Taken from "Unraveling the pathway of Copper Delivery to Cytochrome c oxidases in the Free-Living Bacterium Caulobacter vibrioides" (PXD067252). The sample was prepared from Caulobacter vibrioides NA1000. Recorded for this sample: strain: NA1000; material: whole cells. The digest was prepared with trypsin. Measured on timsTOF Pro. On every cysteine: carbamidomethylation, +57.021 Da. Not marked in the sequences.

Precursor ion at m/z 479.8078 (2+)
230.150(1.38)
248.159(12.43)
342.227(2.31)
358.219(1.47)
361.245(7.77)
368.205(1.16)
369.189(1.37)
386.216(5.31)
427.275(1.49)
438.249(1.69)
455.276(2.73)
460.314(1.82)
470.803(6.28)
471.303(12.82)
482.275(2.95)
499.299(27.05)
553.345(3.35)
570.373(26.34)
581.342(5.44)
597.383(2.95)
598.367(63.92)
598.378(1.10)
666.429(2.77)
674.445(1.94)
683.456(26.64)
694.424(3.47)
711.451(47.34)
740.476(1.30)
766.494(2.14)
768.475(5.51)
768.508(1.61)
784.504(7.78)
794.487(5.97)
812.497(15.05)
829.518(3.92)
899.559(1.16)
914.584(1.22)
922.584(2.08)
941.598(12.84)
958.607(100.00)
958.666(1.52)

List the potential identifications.
RQTLVLTK, high, 99%

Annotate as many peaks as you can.
y_2-18 at 230.150, y_2 at 248.159, a_3 at 358.219, y_3 at 361.245, b_3-18 at 368.205, b_3-17 at 369.189, b_3 at 386.216, y_4 at 460.314, p-18^2+ at 470.803, a_4 at 471.303, b_4-17 at 482.275, b_4 at 499.299, a_5 at 570.373, b_5-17 at 581.342, b_5 at 598.367, y_6 at 674.445, a_6 at 683.456, b_6-17 at 694.424, b_6 at 711.451, a_7 at 784.504, b_7-18 at 794.487, b_7 at 812.497, p at 958.607